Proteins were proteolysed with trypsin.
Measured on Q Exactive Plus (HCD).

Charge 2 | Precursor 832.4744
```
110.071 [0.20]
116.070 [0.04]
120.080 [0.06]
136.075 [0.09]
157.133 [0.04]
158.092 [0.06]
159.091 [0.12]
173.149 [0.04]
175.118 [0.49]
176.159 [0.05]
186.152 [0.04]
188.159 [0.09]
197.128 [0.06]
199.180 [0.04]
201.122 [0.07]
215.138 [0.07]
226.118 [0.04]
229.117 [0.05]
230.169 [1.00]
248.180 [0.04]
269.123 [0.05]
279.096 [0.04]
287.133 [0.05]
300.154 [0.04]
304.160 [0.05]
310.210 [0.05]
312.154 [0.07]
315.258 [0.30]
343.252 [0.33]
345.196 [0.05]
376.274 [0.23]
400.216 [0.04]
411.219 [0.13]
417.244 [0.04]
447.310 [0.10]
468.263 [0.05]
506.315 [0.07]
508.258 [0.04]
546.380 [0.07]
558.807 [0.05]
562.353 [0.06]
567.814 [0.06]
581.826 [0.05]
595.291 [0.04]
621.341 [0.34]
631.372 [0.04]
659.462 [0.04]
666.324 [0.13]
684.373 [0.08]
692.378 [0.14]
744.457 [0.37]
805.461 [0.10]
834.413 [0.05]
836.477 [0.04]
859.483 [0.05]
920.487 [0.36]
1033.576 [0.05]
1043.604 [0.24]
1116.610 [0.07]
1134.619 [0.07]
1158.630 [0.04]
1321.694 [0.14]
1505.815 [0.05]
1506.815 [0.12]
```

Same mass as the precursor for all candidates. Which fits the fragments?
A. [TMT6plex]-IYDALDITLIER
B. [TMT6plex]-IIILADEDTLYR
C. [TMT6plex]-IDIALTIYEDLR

[TMT6plex]-IYDALDITLIER, option A.

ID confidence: 99%
Fragment annotation:
y1: 175.118
y2: 304.160
y3: 417.244
y5: 631.372
y6: 744.457
y7: 859.483
y9: 1043.604
y10: 1158.630
y11: 1321.694
b1: 343.252
b2: 506.315
b3: 621.341
b4: 692.378
b5: 805.461
b6: 920.487
b7: 1033.576
b8: 1134.619
y1-NH3: 158.092
y2-NH3: 287.133
y3-NH3: 400.216
b8-H2O: 1116.610
a1: 315.258
int(IT-H2O): 197.128
int(LD-CO): 201.122
int(IT): 215.138
int(LD): 229.117
int(YD): 279.096
int(DAL): 300.154
imm. Y: 136.075
tag ion: 230.169